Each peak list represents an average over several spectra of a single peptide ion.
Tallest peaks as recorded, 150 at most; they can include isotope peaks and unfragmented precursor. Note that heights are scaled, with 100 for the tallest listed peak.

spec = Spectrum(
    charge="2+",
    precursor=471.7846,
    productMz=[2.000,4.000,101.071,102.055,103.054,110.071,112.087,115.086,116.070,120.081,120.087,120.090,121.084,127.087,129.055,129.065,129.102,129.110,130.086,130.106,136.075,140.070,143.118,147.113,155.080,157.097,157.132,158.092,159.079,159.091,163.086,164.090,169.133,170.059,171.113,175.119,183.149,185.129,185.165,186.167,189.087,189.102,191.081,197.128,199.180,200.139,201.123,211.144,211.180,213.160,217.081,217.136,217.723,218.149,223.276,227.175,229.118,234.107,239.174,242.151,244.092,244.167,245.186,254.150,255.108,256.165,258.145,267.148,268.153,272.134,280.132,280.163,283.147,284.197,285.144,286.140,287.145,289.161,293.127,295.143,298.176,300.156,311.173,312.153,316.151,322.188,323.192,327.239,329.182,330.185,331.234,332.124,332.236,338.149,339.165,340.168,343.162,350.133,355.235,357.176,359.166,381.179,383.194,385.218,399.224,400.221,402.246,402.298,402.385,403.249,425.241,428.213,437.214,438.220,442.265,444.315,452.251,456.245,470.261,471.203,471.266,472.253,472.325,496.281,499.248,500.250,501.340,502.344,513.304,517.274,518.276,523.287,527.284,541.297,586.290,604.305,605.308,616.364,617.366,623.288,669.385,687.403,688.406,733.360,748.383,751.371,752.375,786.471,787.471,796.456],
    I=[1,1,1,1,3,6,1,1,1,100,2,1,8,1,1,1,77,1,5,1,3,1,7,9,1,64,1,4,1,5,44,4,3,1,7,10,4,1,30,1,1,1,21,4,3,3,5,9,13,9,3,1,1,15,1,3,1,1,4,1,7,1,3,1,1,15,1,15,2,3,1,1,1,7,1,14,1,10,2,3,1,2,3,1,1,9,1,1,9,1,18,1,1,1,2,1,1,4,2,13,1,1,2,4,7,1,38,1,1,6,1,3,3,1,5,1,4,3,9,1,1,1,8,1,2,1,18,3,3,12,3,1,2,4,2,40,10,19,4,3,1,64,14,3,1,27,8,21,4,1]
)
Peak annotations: 129.102 = a1, 130.086 = y1-NH3, 130.106 = a1+i, 147.113 = y1, 157.097 = b1, 200.139 = y2-H2O, 201.123 = y2-NH3, 218.149 = y2, 244.092 = int. ADG, 256.165 = b2, 284.197 = int. GLL, 286.140 = int. VAD, 287.145 = int. VAD+i, 331.234 = y3, 332.236 = y3+i, 343.162 = int. VADG, 355.235 = int. GLLA, 357.176 = int. ADGL, 399.224 = int. DGLL, 400.221 = int. DGLL+i, 444.315 = y4, 499.248 = b5, 500.250 = b5+i, 501.340 = y5, 502.344 = y5+i, 616.364 = y6, 617.366 = y6+i, 687.403 = y7, 688.406 = y7+i, 786.471 = y8, 787.471 = y8+i, 796.456 = b8
Interpretation: [+43.0058]-LVADGLLAK (secure, 99%)
Modifications: carbamylation on the N-terminus | Monoisotopic mass: 941.5546 Da | Bond coverage: 8 of 8 | From protein: Phytase AppA (appA, P07102) | Position in protein: 88-96 | Order not fixed by the main ion series: none

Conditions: Species of origin: Escherichia coli. Ions fragmented via HCD.